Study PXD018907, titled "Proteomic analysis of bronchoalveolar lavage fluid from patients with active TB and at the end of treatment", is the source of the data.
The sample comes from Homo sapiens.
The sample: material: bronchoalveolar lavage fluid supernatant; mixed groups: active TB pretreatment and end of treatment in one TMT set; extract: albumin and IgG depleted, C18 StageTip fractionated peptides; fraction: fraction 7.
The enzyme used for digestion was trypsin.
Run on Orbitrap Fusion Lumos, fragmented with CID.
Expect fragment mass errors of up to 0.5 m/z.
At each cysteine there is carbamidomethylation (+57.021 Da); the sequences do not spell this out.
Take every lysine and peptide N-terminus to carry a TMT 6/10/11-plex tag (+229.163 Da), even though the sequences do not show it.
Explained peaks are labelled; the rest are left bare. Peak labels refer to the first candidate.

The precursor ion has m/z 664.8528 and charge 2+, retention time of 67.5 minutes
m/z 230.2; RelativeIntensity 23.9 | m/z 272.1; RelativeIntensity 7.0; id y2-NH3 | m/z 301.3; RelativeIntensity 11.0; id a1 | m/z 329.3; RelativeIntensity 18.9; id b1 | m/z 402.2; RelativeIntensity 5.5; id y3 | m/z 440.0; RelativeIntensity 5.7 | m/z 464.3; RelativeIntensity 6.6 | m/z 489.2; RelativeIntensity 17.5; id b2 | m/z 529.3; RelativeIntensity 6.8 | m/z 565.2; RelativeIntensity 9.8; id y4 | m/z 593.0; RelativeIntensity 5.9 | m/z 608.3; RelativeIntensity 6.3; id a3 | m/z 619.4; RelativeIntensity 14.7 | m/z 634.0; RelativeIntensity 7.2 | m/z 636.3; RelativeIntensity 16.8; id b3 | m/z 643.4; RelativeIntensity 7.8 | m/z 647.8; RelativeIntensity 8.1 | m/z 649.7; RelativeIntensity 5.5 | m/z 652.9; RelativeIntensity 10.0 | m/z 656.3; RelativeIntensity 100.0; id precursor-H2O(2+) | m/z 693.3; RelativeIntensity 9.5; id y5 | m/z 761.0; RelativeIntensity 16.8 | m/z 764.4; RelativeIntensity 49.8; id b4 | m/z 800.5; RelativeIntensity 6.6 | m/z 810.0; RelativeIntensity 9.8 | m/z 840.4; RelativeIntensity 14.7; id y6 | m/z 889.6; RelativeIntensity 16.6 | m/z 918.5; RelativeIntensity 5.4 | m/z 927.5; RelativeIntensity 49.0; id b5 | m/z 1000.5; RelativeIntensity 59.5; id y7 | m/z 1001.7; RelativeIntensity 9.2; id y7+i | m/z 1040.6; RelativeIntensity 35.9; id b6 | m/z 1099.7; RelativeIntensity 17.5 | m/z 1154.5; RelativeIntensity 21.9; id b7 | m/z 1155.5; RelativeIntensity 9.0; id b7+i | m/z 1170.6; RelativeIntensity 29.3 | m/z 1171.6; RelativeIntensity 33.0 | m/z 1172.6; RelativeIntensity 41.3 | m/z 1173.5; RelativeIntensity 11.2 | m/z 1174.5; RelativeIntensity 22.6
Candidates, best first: {"VCFQYLNR": 0.99}
Error: +0.0 ppm
Matched intensity: 59%
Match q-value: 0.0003
Species: Homo sapiens
Observed mass: 1327.691 Da
Residues the ladder does not order: none